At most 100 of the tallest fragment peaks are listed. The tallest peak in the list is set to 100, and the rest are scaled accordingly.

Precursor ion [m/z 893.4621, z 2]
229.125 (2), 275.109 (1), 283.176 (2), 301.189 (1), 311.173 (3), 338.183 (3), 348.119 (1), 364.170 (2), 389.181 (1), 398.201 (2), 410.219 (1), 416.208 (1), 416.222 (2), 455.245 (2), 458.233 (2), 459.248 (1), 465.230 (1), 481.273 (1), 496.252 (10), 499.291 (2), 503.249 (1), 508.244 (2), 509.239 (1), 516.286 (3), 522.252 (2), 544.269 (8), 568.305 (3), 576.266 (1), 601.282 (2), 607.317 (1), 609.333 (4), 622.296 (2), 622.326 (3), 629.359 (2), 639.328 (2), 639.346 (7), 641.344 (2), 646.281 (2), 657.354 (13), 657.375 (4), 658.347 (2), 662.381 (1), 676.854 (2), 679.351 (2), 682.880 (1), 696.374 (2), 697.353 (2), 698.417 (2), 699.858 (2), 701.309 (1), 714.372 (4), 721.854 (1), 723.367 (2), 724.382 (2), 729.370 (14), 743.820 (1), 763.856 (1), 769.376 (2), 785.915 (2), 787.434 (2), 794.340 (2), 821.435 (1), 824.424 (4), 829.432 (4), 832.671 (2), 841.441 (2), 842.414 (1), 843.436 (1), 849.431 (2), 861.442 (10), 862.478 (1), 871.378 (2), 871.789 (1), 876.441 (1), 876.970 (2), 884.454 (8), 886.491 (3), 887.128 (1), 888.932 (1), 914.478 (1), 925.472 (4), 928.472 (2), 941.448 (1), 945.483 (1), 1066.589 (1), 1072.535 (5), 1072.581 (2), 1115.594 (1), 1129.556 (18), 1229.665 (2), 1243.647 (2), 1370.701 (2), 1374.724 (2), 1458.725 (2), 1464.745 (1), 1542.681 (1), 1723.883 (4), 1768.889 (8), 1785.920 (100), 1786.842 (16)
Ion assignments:
311.173	b4-H2O
338.183	y2
398.201	b5-H2O
416.208	b5
496.252	y4
544.269	b6
609.333	y5
629.359	a7
639.346	b7-H2O
657.354	b7
676.854	y12-H2O^2
696.374	b8-H2O
697.353	b8-NH3
714.372	b8
723.367	y6
729.370	y13^2
785.915	y14^2
824.424	y7
829.432	y15^2
843.436	b9-H2O
861.442	b9
884.454	prec-H2O^2
925.472	y8
1072.535	y9
1129.556	y10
1370.701	y12
Sequences that fit:
1) GASISQLGFTTNLSAYR (very high, 99%)
Formula: C78H124N22O26 | Monoisotopic mass: 1784.9057 Da | Precursor mass error: +2.2 ppm | Matched intensity: 36% | Bond coverage: 13 of 16 | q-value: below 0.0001 | Organism: Bos taurus | Neutral mass: 1784.910 Da

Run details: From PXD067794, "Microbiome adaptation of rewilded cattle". The sample was taken from Bos taurus. Peptides were produced with trypsin as the protease. MS instrument: timsTOF Pro.